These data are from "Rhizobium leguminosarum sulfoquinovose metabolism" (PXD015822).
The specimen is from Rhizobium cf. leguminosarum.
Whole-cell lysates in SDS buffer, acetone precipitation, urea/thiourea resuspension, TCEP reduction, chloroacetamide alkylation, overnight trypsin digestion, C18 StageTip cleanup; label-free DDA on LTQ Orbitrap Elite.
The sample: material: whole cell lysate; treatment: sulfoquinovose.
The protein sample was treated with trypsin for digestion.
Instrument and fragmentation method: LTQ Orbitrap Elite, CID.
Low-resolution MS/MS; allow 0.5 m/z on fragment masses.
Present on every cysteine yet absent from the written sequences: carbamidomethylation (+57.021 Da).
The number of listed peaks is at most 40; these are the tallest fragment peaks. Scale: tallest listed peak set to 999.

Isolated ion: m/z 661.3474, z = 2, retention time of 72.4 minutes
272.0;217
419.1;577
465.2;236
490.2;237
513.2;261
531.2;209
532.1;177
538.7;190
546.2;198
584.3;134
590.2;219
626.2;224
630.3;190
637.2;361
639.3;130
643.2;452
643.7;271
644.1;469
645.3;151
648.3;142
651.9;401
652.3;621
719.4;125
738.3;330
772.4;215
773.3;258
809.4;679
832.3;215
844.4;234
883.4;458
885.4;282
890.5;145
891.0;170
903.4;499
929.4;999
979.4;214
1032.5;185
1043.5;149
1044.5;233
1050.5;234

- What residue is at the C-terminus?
  R, arginine.

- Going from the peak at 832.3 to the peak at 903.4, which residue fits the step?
  A gap of 71.1 fits alanine (A), residue mass 71.0.

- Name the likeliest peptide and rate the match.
  AAAEGIATFAFPR
Posterior probability: 99%
Other contenders: none close

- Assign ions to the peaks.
  y7 809.4; parent-H2O 2+ 652.3; y3 419.1; b10 903.4; y5 637.2; y6 738.3; b10-H2O 885.4; b6 513.2; y4 490.2; b11 1050.5; y12 2+ 626.2; y11 2+ 590.2; y2 272.0; b9 832.3; y9 979.4; b7 584.3

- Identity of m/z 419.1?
  m/z: 419.1 | Ion: y3 | Description: the last 3 residues (FPR), charge 1+

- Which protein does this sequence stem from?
  Phosphoribosylglycinamide formyltransferase (purN, A0A179B940, Rhizobium leguminosarum), residues 51 to 63 (not unique: other genes encoding it, 1).

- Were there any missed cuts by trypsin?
  None.

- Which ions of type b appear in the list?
  b6, b7, b9, b10 and b11.